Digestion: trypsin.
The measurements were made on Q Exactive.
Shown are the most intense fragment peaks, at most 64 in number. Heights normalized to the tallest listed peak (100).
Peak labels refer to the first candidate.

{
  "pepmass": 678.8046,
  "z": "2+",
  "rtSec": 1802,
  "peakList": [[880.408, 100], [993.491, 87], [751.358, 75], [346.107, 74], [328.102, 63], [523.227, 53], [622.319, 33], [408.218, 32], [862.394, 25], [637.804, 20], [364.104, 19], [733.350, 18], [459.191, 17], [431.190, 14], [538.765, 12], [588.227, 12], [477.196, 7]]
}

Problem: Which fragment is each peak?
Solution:
408.218: y3
622.319: y5
751.358: y6
880.408: y7
993.491: y8
477.196: b4
733.350: y6-H2O
862.394: y7-H2O
346.107: b3-H2O
459.191: b4-H2O
588.227: b5-H2O

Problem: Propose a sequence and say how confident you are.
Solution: ESM(+15.99)LEEVDFNK [0.99]

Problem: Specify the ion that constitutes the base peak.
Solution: mz=880.408; ion=y7; description=the last 7 residues (EEVDFNK), charge 1+

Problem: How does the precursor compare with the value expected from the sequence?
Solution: m/z calculated: 678.8030. Resulting error: +2.3 ppm.

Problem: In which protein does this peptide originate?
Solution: Uncharacterized aarF domain-containing protein kinase At5g05200, chloroplastic (At5g05200, Q9ASX5), residues 269 to 279 (not unique: other genes encoding it, 1).

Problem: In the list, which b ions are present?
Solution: b4.